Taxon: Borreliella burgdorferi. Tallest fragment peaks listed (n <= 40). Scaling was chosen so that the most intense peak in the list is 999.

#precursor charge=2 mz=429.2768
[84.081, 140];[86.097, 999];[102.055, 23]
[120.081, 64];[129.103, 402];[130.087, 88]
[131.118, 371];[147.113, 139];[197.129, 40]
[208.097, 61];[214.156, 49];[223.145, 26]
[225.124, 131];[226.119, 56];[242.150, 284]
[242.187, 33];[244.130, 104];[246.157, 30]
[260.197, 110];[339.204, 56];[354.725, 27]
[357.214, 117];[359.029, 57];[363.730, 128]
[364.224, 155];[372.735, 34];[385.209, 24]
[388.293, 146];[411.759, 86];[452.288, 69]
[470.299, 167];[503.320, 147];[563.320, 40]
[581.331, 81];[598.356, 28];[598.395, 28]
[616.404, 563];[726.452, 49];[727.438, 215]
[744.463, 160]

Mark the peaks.
84.08 (imm. K-NH3); 86.10 (imm. L/I); 214.16 (a2); 225.12 (b2-NH3); 242.15 (b2); 242.19 (y2-H2O); 260.20 (y2); 354.73 (b6-H2O^2+); 357.21 (int N(deam)IK); 363.73 (b6^2+); 364.22 (y6-NH3^2+); 372.74 (y6^2+); 388.29 (y3); 581.33 (b5-NH3); 598.36 (b5); 616.40 (y5); 726.45 (b6); 727.44 (y6-NH3); 744.46 (y6)

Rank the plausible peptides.
IQN(deam)IKKI (confidence 98%)

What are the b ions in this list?
b2, b5 and b6.

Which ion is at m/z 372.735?
The ion observed at m/z 372.735 is y6^2+. It represents the last 6 residues (QNIKKI), charge 2+.